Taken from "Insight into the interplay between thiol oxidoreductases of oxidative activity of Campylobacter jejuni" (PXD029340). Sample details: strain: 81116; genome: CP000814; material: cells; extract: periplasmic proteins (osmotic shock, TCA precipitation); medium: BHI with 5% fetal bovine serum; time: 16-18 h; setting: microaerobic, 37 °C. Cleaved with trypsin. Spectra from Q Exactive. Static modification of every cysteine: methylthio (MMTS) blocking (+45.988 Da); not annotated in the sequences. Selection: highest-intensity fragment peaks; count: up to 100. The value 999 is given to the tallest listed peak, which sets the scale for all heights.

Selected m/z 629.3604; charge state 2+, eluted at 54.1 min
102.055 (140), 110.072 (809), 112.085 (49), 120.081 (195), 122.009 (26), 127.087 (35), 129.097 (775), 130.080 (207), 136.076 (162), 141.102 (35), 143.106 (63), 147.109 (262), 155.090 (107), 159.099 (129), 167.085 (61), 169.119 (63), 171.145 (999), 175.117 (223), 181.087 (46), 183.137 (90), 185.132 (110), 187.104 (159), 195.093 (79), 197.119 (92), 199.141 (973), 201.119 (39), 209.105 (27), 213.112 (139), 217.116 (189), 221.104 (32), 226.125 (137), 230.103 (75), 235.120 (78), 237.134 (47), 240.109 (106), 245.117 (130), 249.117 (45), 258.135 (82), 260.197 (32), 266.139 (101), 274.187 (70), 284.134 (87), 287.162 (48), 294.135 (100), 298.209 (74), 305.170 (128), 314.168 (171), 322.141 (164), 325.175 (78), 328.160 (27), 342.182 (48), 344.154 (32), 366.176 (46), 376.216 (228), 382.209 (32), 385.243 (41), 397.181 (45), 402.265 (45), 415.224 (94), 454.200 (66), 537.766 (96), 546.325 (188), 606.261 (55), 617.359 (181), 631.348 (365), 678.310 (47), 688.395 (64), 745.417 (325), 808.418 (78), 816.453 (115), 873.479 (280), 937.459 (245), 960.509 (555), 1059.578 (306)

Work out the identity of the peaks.
mz,ion
171.145,a2
199.141,b2
960.509,y12
745.417,y9
1059.578,y13
873.479,y11
376.216,y4
546.325,y6
617.359,y7
816.453,y10
298.209,b3
688.395,y8
385.243,b4
201.119,y2-NH3

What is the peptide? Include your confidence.
1) VVVSGAGAAGIASAK, very high, 99%